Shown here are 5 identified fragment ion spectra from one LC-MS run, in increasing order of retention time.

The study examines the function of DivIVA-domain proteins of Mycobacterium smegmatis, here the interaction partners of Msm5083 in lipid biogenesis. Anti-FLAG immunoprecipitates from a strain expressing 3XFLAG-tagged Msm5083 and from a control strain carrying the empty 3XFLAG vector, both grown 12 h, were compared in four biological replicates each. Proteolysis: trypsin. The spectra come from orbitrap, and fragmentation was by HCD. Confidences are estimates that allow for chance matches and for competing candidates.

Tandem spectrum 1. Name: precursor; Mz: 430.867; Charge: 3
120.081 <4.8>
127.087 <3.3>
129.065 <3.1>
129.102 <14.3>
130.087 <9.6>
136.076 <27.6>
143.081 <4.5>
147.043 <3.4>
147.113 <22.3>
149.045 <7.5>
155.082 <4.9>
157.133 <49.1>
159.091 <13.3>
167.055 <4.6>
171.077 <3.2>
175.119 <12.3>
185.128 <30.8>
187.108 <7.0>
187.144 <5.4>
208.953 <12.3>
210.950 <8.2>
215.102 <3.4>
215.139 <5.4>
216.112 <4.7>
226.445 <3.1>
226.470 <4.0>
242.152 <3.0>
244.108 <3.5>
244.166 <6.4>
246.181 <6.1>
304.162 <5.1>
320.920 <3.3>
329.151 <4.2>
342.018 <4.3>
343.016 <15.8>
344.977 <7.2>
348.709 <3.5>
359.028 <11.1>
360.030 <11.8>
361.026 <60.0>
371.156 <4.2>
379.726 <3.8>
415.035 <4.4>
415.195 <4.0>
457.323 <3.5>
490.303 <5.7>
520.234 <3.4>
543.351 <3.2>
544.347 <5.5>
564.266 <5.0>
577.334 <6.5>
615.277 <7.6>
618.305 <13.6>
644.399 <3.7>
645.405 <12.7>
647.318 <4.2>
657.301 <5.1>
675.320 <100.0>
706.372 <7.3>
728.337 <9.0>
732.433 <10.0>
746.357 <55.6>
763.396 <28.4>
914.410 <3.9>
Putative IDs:
* YGGVWAHDETR (0.90)
Share of listed intensity explained: 12% | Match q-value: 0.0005
Fragment assignments:
120.081 <4.8> <n/a>
127.087 <3.3> <n/a>
129.065 <3.1> <n/a>
129.102 <14.3> <n/a>
130.087 <9.6> <n/a>
136.076 <27.6> <imm. Y>
143.081 <4.5> <n/a>
147.043 <3.4> <n/a>
147.113 <22.3> <n/a>
149.045 <7.5> <n/a>
155.082 <4.9> <n/a>
157.133 <49.1> <n/a>
159.091 <13.3> <imm. W>
167.055 <4.6> <n/a>
171.077 <3.2> <n/a>
175.119 <12.3> <y1>
185.128 <30.8> <n/a>
187.108 <7.0> <n/a>
187.144 <5.4> <n/a>
208.953 <12.3> <n/a>
210.950 <8.2> <n/a>
215.102 <3.4> <n/a>
215.139 <5.4> <n/a>
216.112 <4.7> <n/a>
226.445 <3.1> <n/a>
226.470 <4.0> <n/a>
242.152 <3.0> <n/a>
244.108 <3.5> <n/a>
244.166 <6.4> <n/a>
246.181 <6.1> <n/a>
304.162 <5.1> <n/a>
320.920 <3.3> <n/a>
329.151 <4.2> <y5^2>
342.018 <4.3> <n/a>
343.016 <15.8> <n/a>
344.977 <7.2> <n/a>
348.709 <3.5> <n/a>
359.028 <11.1> <n/a>
360.030 <11.8> <n/a>
361.026 <60.0> <n/a>
371.156 <4.2> <n/a>
379.726 <3.8> <n/a>
415.035 <4.4> <n/a>
415.195 <4.0> <n/a>
457.323 <3.5> <n/a>
490.303 <5.7> <n/a>
520.234 <3.4> <y4>
543.351 <3.2> <n/a>
544.347 <5.5> <n/a>
564.266 <5.0> <y10^2>
577.334 <6.5> <n/a>
615.277 <7.6> <n/a>
618.305 <13.6> <n/a>
644.399 <3.7> <n/a>
645.405 <12.7> <n/a>
647.318 <4.2> <n/a>
657.301 <5.1> <y5>
675.320 <100.0> <n/a>
706.372 <7.3> <n/a>
728.337 <9.0> <y6>
732.433 <10.0> <n/a>
746.357 <55.6> <n/a>
763.396 <28.4> <n/a>
914.410 <3.9> <y7>

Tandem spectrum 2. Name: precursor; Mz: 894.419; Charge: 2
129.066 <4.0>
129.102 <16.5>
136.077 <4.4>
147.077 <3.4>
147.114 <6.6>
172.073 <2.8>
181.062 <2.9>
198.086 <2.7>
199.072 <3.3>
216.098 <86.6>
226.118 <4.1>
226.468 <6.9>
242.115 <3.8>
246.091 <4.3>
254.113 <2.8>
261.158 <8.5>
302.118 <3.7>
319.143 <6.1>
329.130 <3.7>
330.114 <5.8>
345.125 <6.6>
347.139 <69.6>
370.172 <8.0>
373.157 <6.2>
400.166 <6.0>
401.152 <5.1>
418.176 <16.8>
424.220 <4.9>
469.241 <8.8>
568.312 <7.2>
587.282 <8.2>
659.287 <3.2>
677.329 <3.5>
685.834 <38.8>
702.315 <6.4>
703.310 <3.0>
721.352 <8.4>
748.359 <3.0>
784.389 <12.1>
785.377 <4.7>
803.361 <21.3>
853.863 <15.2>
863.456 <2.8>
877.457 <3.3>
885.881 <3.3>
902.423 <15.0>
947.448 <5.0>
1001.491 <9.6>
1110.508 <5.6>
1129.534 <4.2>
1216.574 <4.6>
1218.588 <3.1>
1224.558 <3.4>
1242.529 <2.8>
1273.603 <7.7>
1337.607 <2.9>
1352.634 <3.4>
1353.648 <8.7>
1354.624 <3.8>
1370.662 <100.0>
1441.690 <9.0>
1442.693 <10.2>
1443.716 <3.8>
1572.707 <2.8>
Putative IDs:
* TNMAPGSQVVTDYYNK (0.99)
Share of listed intensity explained: 82% | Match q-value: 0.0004
Fragment assignments:
129.066 <4.0> <n/a>
129.102 <16.5> <y1-H2O>
136.077 <4.4> <imm. Y>
147.077 <3.4> <n/a>
147.114 <6.6> <y1>
172.073 <2.8> <n/a>
181.062 <2.9> <n/a>
198.086 <2.7> <b2-H2O>
199.072 <3.3> <b2-NH3>
216.098 <86.6> <b2>
226.118 <4.1> <int APG>
226.468 <6.9> <n/a>
242.115 <3.8> <int PGS>
246.091 <4.3> <int NM>
254.113 <2.8> <n/a>
261.158 <8.5> <y2>
302.118 <3.7> <n/a>
319.143 <6.1> <a3>
329.130 <3.7> <b3-H2O>
330.114 <5.8> <b3-NH3>
345.125 <6.6> <n/a>
347.139 <69.6> <b3>
370.172 <8.0> <int PGSQ>
373.157 <6.2> <n/a>
400.166 <6.0> <b4-H2O>
401.152 <5.1> <b4-NH3>
418.176 <16.8> <b4>
424.220 <4.9> <y3>
469.241 <8.8> <int PGSQV>
568.312 <7.2> <int PGSQVV>
587.282 <8.2> <y4>
659.287 <3.2> <b7>
677.329 <3.5> <y12-NH3^2>
685.834 <38.8> <y12^2>
702.315 <6.4> <y5>
703.310 <3.0> <n/a>
721.352 <8.4> <y13^2>
748.359 <3.0> <n/a>
784.389 <12.1> <n/a>
785.377 <4.7> <n/a>
803.361 <21.3> <y6>
853.863 <15.2> <n/a>
863.456 <2.8> <n/a>
877.457 <3.3> <n/a>
885.881 <3.3> <n/a>
902.423 <15.0> <y7>
947.448 <5.0> <n/a>
1001.491 <9.6> <y8>
1110.508 <5.6> <n/a>
1129.534 <4.2> <y9>
1216.574 <4.6> <y10>
1218.588 <3.1> <n/a>
1224.558 <3.4> <n/a>
1242.529 <2.8> <n/a>
1273.603 <7.7> <y11>
1337.607 <2.9> <n/a>
1352.634 <3.4> <y12-H2O>
1353.648 <8.7> <y12-NH3>
1354.624 <3.8> <n/a>
1370.662 <100.0> <y12>
1441.690 <9.0> <y13>
1442.693 <10.2> <y13+i>
1443.716 <3.8> <n/a>
1572.707 <2.8> <y14>

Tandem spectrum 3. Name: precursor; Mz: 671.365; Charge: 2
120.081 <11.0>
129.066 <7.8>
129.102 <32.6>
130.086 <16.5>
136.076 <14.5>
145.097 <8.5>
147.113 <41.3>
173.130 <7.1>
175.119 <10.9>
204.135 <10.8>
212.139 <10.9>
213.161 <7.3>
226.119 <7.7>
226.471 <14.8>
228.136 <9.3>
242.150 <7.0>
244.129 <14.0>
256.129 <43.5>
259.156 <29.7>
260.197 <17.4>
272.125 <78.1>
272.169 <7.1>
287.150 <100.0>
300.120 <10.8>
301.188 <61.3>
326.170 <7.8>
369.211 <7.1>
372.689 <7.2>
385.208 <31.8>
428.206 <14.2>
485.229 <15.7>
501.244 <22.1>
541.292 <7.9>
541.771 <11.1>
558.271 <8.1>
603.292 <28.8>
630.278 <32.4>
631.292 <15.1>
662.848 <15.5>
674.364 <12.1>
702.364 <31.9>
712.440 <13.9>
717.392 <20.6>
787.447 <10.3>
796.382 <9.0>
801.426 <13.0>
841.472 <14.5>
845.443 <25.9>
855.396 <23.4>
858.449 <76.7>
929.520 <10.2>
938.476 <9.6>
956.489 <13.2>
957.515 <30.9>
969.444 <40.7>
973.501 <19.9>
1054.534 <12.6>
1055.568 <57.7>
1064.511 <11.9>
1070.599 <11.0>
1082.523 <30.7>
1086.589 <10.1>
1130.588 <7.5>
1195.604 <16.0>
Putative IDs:
* DGVLVGVVGGGMPGK (0.99)
Share of listed intensity explained: 39% | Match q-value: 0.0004
Fragment assignments:
120.081 <11.0> <n/a>
129.066 <7.8> <n/a>
129.102 <32.6> <y1-H2O>
130.086 <16.5> <y1-NH3>
136.076 <14.5> <n/a>
145.097 <8.5> <n/a>
147.113 <41.3> <y1>
173.130 <7.1> <n/a>
175.119 <10.9> <n/a>
204.135 <10.8> <y2>
212.139 <10.9> <n/a>
213.161 <7.3> <n/a>
226.119 <7.7> <n/a>
226.471 <14.8> <n/a>
228.136 <9.3> <n/a>
242.150 <7.0> <n/a>
244.129 <14.0> <a3>
256.129 <43.5> <n/a>
259.156 <29.7> <n/a>
260.197 <17.4> <n/a>
272.125 <78.1> <b3>
272.169 <7.1> <n/a>
287.150 <100.0> <n/a>
300.120 <10.8> <n/a>
301.188 <61.3> <y3>
326.170 <7.8> <n/a>
369.211 <7.1> <n/a>
372.689 <7.2> <n/a>
385.208 <31.8> <b4>
428.206 <14.2> <n/a>
485.229 <15.7> <n/a>
501.244 <22.1> <n/a>
541.292 <7.9> <b6>
541.771 <11.1> <n/a>
558.271 <8.1> <n/a>
603.292 <28.8> <y7>
630.278 <32.4> <n/a>
631.292 <15.1> <n/a>
662.848 <15.5> <precursor-NH3^2>
674.364 <12.1> <n/a>
702.364 <31.9> <y8>
712.440 <13.9> <n/a>
717.392 <20.6> <n/a>
787.447 <10.3> <n/a>
796.382 <9.0> <n/a>
801.426 <13.0> <y9>
841.472 <14.5> <n/a>
845.443 <25.9> <n/a>
855.396 <23.4> <n/a>
858.449 <76.7> <y10>
929.520 <10.2> <n/a>
938.476 <9.6> <n/a>
956.489 <13.2> <n/a>
957.515 <30.9> <y11>
969.444 <40.7> <n/a>
973.501 <19.9> <n/a>
1054.534 <12.6> <n/a>
1055.568 <57.7> <n/a>
1064.511 <11.9> <n/a>
1070.599 <11.0> <y12>
1082.523 <30.7> <n/a>
1086.589 <10.1> <n/a>
1130.588 <7.5> <n/a>
1195.604 <16.0> <b14>

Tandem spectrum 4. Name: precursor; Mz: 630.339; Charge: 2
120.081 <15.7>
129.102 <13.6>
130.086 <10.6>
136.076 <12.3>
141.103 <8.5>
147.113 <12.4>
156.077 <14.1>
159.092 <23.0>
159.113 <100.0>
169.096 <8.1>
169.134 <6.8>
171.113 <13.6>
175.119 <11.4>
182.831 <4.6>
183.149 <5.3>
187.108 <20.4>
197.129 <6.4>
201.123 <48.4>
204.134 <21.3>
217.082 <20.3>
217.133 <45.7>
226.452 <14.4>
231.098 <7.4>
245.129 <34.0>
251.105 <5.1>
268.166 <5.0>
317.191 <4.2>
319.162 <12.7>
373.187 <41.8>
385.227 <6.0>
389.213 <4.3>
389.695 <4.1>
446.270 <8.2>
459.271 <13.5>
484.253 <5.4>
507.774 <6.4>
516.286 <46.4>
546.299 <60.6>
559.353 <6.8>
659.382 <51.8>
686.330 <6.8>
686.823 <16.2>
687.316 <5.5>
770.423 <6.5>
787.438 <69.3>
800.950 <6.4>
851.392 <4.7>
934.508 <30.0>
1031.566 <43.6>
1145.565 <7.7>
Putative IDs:
* DIPFQISAAAAR (0.99)
Share of listed intensity explained: 55% | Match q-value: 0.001
Fragment assignments:
120.081 <15.7> <imm. F>
129.102 <13.6> <n/a>
130.086 <10.6> <n/a>
136.076 <12.3> <n/a>
141.103 <8.5> <n/a>
147.113 <12.4> <n/a>
156.077 <14.1> <n/a>
159.092 <23.0> <n/a>
159.113 <100.0> <n/a>
169.096 <8.1> <n/a>
169.134 <6.8> <n/a>
171.113 <13.6> <n/a>
175.119 <11.4> <y1>
182.831 <4.6> <n/a>
183.149 <5.3> <n/a>
187.108 <20.4> <n/a>
197.129 <6.4> <n/a>
201.123 <48.4> <a2>
204.134 <21.3> <n/a>
217.082 <20.3> <n/a>
217.133 <45.7> <int PF-CO>
226.452 <14.4> <n/a>
231.098 <7.4> <n/a>
245.129 <34.0> <int PF>
251.105 <5.1> <n/a>
268.166 <5.0> <n/a>
317.191 <4.2> <y3>
319.162 <12.7> <n/a>
373.187 <41.8> <int PFQ>
385.227 <6.0> <n/a>
389.213 <4.3> <n/a>
389.695 <4.1> <n/a>
446.270 <8.2> <n/a>
459.271 <13.5> <y5>
484.253 <5.4> <n/a>
507.774 <6.4> <y10-NH3^2>
516.286 <46.4> <y10^2>
546.299 <60.6> <y6>
559.353 <6.8> <n/a>
659.382 <51.8> <y7>
686.330 <6.8> <n/a>
686.823 <16.2> <n/a>
687.316 <5.5> <n/a>
770.423 <6.5> <y8-NH3>
787.438 <69.3> <y8>
800.950 <6.4> <n/a>
851.392 <4.7> <n/a>
934.508 <30.0> <y9>
1031.566 <43.6> <y10>
1145.565 <7.7> <n/a>

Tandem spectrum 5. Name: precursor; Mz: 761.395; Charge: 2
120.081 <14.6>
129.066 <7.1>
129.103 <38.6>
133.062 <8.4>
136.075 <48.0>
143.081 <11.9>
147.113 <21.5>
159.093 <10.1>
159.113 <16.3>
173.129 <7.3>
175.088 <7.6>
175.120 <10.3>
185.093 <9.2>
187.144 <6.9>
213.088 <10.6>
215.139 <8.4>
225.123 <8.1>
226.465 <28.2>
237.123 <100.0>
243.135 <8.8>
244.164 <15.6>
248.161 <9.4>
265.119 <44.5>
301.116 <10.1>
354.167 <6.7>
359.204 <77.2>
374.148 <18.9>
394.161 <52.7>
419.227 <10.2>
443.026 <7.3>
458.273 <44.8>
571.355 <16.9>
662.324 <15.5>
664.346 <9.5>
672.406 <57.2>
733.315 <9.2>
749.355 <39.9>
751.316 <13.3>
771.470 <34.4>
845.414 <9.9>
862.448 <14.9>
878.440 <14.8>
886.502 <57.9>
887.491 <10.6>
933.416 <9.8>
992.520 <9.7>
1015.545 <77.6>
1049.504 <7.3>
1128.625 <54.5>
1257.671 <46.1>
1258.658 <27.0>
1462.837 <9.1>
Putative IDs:
* TYELEDVTIVPSR (0.99)
Share of listed intensity explained: 64% | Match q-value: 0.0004
Fragment assignments:
120.081 <14.6> <n/a>
129.066 <7.1> <n/a>
129.103 <38.6> <n/a>
133.062 <8.4> <n/a>
136.075 <48.0> <imm. Y>
143.081 <11.9> <n/a>
147.113 <21.5> <n/a>
159.093 <10.1> <n/a>
159.113 <16.3> <n/a>
173.129 <7.3> <n/a>
175.088 <7.6> <n/a>
175.120 <10.3> <y1>
185.093 <9.2> <int PS>
187.144 <6.9> <int TI-CO>
213.088 <10.6> <n/a>
215.139 <8.4> <int TI>
225.123 <8.1> <int EL-H2O>
226.465 <28.2> <n/a>
237.123 <100.0> <a2>
243.135 <8.8> <int EL>
244.164 <15.6> <n/a>
248.161 <9.4> <n/a>
265.119 <44.5> <b2>
301.116 <10.1> <n/a>
354.167 <6.7> <n/a>
359.204 <77.2> <y3>
374.148 <18.9> <n/a>
394.161 <52.7> <b3>
419.227 <10.2> <n/a>
443.026 <7.3> <n/a>
458.273 <44.8> <y4>
571.355 <16.9> <y5>
662.324 <15.5> <n/a>
664.346 <9.5> <n/a>
672.406 <57.2> <y6>
733.315 <9.2> <n/a>
749.355 <39.9> <n/a>
751.316 <13.3> <b6>
771.470 <34.4> <y7>
845.414 <9.9> <n/a>
862.448 <14.9> <n/a>
878.440 <14.8> <n/a>
886.502 <57.9> <y8>
887.491 <10.6> <n/a>
933.416 <9.8> <b8-H2O>
992.520 <9.7> <n/a>
1015.545 <77.6> <y9>
1049.504 <7.3> <n/a>
1128.625 <54.5> <y10>
1257.671 <46.1> <y11>
1258.658 <27.0> <n/a>
1462.837 <9.1> <n/a>